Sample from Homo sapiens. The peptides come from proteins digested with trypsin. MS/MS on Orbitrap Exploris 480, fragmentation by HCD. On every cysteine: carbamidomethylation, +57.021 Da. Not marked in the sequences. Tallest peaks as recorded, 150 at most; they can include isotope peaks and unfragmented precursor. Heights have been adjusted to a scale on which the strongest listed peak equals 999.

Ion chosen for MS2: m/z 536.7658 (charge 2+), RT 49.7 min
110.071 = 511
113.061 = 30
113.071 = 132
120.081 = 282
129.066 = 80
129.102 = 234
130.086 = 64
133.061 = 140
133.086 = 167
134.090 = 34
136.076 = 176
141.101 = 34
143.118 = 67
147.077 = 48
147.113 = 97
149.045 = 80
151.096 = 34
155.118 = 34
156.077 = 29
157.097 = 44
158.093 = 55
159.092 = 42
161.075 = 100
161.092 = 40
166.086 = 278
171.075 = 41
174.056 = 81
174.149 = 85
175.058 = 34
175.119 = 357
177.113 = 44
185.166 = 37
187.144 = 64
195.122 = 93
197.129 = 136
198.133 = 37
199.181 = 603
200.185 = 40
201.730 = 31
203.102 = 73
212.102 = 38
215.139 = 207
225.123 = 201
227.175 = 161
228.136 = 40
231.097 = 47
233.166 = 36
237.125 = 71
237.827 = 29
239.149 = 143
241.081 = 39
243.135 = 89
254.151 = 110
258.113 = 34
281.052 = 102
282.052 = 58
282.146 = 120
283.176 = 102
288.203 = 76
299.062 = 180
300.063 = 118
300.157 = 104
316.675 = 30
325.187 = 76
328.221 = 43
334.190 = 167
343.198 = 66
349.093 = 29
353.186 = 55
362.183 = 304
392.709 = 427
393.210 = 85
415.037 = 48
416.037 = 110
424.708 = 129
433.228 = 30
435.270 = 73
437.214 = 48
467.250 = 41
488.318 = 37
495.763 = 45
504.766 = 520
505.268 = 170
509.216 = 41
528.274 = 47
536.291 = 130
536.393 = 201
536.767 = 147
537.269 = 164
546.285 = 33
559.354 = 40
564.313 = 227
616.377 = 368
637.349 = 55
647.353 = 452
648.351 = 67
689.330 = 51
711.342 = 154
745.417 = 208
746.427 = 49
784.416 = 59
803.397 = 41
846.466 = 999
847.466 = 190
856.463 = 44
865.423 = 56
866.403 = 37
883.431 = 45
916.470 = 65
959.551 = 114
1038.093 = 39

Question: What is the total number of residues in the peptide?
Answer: Peptide length = 8 residues.

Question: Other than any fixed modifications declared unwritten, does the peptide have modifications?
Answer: Yes: cyclisation to pyroglutamate on the N-terminus and oxidation on M4.

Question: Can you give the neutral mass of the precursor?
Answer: (m/z − 1.00728) × 2 = 1071.517 Da.

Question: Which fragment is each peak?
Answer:
m/z 175.12: y1
m/z 288.20: y2
m/z 435.27: y3
m/z 564.31: y4
m/z 711.34: y5
m/z 424.71: y6²⁺
m/z 225.12: b2
m/z 362.18: b3
m/z 509.22: b4
m/z 158.09: y1-NH3
m/z 647.35: y5-CH4SO
m/z 392.71: y6-CH4SO²⁺
m/z 197.13: a2
m/z 334.19: a3
m/z 504.77: prec-CH4SO²⁺
m/z 536.77: prec²⁺
m/z 110.07: imm(H)
m/z 120.08: imm(F)
m/z 198.13: a2+i
m/z 393.21: y6-CH4SO²⁺+i
m/z 505.27: prec-CH4SO²⁺+i
m/z 537.27: prec²⁺+i
m/z 648.35: y5-CH4SO+i

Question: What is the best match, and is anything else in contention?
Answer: [-17.0265]-QLHM[+15.9949]EFLR
Estimated confidence: 0.99

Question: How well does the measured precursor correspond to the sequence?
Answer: The theoretical m/z is 536.7659, which gives an error of -0.1 ppm.